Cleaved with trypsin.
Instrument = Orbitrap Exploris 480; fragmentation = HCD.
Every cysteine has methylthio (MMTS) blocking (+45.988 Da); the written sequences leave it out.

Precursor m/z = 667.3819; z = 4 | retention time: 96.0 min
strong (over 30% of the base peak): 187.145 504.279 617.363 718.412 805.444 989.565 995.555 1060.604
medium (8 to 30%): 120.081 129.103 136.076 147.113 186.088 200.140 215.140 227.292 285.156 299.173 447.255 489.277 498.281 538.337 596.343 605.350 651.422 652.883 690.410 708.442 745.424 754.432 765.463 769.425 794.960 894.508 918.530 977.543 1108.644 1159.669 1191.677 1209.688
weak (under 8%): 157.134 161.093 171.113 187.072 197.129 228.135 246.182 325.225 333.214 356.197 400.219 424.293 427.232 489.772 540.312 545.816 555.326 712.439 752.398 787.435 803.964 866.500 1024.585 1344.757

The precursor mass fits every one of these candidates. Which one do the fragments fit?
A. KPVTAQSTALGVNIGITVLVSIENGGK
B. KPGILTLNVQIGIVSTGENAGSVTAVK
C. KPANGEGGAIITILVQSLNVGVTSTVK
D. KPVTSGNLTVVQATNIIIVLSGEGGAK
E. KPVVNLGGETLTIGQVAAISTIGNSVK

(E)
Match counts for b and y ions: 2 for A, 2 for B, 2 for C, 2 for D and 27 for E.

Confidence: 99%
Explained peaks: y1 at 147.113 | y2 at 246.182 | y3 at 333.214 | y4 at 447.255 | y5 at 504.279 | y6 at 617.363 | y7 at 718.412 | y8 at 805.444 | y9 at 918.530 | y10 at 989.565 | y11 at 1060.604 | y12 at 1159.669 | y14 at 1344.757 | b3 at 325.225 | b4 at 424.293 | b5 at 538.337 | b6 at 651.422 | b7 at 708.442 | b8 at 765.463 | b9 at 894.508 | b10 at 995.555 | b10^2 at 498.281 | b11 at 1108.644 | b12 at 1209.688 | b12^2 at 605.350 | b15^2 at 754.432 | b16^2 at 803.964 | y1-H2O at 129.103 | y8-H2O at 787.435 | b10-H2O at 977.543 | b10-H2O^2 at 489.277 | b10-NH3^2 at 489.772 | b11-H2O^2 at 545.816 | b12-H2O at 1191.677 | b12-H2O^2 at 596.343 | b13-H2O^2 at 652.883 | b15-H2O^2 at 745.424 | b16-H2O^2 at 794.960 | internal-LG at 171.113 | internal-GQ at 186.088 | internal-GE at 187.072 | internal-TL-CO at 187.145 | internal-PV at 197.129 | internal-NL-CO at 200.140 | internal-TL at 215.140 | internal-NL at 228.135 | internal-NLG at 285.156 | internal-IGQ at 299.173 | internal-GQVA at 356.197 | internal-TIGQ at 400.219